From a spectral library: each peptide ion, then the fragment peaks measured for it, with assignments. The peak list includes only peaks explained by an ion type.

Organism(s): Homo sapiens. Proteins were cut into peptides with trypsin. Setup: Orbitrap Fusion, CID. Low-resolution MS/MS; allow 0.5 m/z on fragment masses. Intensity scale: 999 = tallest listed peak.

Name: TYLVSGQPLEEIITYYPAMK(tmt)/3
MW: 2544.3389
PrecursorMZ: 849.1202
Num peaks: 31
338.1 85 y4(2+)
376.2 162 y1
378.1 45 b3
419.9 130 y5(2+)
477.2 51 b4
507.2 58 y2
551.8 41 y7(2+)
564.3 38 b5
578.3 56 y3
608.2 41 y8(2+)
675.4 999 y4
676.4 299 y4 isotope
722.5 77 b13(2+)
731.4 45 b7-18
749.2 117 b7
764.0 348 b14-18(2+)
773.0 169 b14(2+)
828.4 122 b8-18
838.4 287 y5
839.2 65 y5 isotope
854.8 126 b15(2+)
936.3 684 b16(2+)
1001.4 115 y6
1035.2 39 y16(2+)
1088.7 62 b10
1102.6 72 y7
1330.5 65 b12
1526.8 98 b14-18
1545.0 47 b14
1707.8 57 b15
1708.7 59 b15 isotope
Conf.: firm, 99%

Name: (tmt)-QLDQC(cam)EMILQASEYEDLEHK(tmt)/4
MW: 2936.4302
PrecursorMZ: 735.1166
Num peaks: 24
376.3 41 y1
502.5 143 b6(2+)
564.6 96 y12(3+)
568.1 299 b7(2+) or b3-18
582.1 161 y7(2+)
586.2 27 b3
624.6 670 b8(2+)
646.1 106 y14(3+) or y8(2+)
689.8 348 y9(2+)
714.4 41 b4
725.7 435 y10(2+)
745.1 29 b10(2+)
780.8 999 b11(2+)
789.2 220 y11(2+)
845.8 249 y12(2+)
902.9 189 y13(2+)
967.9 43 y14(2+)
1003.5 104 b6
1004.7 58 b6 isotope
1032.8 22 y15(2+)
1134.6 134 b7
1135.6 82 b7 isotope
1247.7 50 b8
1248.7 37 b8 isotope
Conf.: firm, 99%